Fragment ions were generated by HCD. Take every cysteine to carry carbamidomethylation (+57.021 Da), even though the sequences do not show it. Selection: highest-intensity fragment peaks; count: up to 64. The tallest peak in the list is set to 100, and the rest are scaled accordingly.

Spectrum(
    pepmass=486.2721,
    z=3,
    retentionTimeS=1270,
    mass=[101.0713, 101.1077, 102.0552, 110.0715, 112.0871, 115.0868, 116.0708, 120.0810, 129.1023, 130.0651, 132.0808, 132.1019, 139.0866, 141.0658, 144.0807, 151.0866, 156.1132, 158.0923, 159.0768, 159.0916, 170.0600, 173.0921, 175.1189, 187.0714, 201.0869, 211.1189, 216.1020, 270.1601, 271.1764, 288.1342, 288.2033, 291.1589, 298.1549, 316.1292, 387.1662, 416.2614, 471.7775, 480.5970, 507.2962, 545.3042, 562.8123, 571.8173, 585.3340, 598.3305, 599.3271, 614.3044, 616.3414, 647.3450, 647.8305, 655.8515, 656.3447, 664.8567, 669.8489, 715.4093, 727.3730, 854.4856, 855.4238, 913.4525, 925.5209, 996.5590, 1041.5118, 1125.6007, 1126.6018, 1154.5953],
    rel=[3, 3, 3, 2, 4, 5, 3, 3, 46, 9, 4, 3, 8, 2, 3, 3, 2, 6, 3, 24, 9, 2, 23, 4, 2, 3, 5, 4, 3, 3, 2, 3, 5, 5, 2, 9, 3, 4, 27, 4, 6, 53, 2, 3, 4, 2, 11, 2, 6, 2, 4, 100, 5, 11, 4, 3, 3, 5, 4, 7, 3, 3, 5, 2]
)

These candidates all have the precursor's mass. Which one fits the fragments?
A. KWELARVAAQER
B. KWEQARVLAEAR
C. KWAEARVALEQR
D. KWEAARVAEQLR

Candidate D, KWEAARVAEQLR.

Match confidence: 0.99
Marked peaks: 101.07 is Imm-Q | 101.11 is a1 | 102.06 is Imm-E | 112.09 is Imm-R-NH3 | 158.09 is b2++ | 159.09 is Imm-W | 173.09 is internal-EA-CO | 175.12 is y1 | 201.09 is internal-EA | 271.18 is y2-NH3 | 288.13 is internal-WE-CO | 288.20 is y2 | 298.15 is b2-NH3 | 316.13 is internal-WE | 387.17 is internal-WEA | 416.26 is y3 | 471.78 is y8++ | 480.60 is precursor-NH3+++ | 507.30 is y9++ | 545.30 is y4 | 562.81 is y10-H2O++ | 571.82 is y10++ | 598.33 is y5-H2O | 616.34 is y5 | 655.85 is y11-H2O++ | 656.34 is y11-NH3++ | 664.86 is y11++ | 715.41 is y6 | 854.49 is y7-NH3 | 925.52 is y8-NH3 | 996.56 is y9-NH3 | 1125.60 is y10-NH3